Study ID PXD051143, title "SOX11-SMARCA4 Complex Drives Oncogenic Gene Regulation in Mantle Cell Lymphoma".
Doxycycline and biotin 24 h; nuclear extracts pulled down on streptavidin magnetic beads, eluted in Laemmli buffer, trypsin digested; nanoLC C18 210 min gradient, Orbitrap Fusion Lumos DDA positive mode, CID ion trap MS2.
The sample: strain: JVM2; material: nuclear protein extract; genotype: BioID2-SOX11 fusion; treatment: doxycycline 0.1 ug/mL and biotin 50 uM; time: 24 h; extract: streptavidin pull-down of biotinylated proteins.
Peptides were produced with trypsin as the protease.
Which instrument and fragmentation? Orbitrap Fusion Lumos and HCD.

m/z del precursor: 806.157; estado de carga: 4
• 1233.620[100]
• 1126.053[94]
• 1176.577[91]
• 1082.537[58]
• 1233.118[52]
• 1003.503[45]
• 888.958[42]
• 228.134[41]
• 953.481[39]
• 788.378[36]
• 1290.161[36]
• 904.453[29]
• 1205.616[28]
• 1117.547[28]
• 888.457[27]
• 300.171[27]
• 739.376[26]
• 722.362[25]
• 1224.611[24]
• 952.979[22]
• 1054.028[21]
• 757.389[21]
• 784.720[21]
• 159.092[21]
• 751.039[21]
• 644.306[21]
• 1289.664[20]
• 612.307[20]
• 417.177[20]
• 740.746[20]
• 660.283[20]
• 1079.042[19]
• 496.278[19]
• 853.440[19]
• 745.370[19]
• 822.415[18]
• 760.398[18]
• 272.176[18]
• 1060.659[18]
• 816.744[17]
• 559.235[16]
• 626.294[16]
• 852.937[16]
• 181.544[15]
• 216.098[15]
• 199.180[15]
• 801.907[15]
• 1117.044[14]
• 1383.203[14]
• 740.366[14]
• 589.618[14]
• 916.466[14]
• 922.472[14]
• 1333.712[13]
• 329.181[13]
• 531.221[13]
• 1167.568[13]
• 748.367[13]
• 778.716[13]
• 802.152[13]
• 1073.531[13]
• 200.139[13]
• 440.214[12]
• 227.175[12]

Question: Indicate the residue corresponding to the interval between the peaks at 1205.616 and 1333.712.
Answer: Measured gap 128.096 versus residue mass 128.095: a match to lysine (K).

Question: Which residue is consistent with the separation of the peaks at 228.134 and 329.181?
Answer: Peak-to-peak difference 101.047; matches threonine (T), residue mass 101.048.

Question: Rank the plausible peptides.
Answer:
- INTQ(deam)WLLTSGTTEANAWKSTLVGHDTFTK (98%)

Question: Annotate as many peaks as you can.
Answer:
imm W 159.092
internal LL-CO 199.180
a2 200.139
internal NT 216.098
internal LL 227.175
b2 228.134
internal WL-CO 272.176
internal WL 300.171
b3 329.181
internal TQ(deam)W 417.177
b4-H2O 440.214
y4 496.278
internal NTQ(deam)W 531.221
b5-H2O 626.294
b5 644.306
b6-H2O 739.376
b6-NH3 740.366
y6 748.367
y21+++ 751.039
b6 757.389
y13++ 760.398
y22+++ 784.720
precursor-NH3++++ 801.907
precursor-NH3++++ iso1 802.152
y23+++ 822.415
y15++ 852.937
b7-NH3 853.440
y16++ 888.457
y16++ iso1 888.958
y8 904.453
y17++ 952.979
y17++ iso1 953.481
y18++ 1003.503
y19++ 1054.028
y20-H2O++ 1073.531
y20++ 1082.537
y21-H2O++ 1117.044
y21-NH3++ 1117.547
y21++ 1126.053
y22-H2O++ 1167.568
y22++ 1176.577
y11 1205.616
y23-NH3++ 1224.611
y23++ 1233.118
y23++ iso1 1233.620
y24++ 1289.664
y24++ iso1 1290.161
y12 1333.712

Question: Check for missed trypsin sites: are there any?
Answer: 1, namely after K18.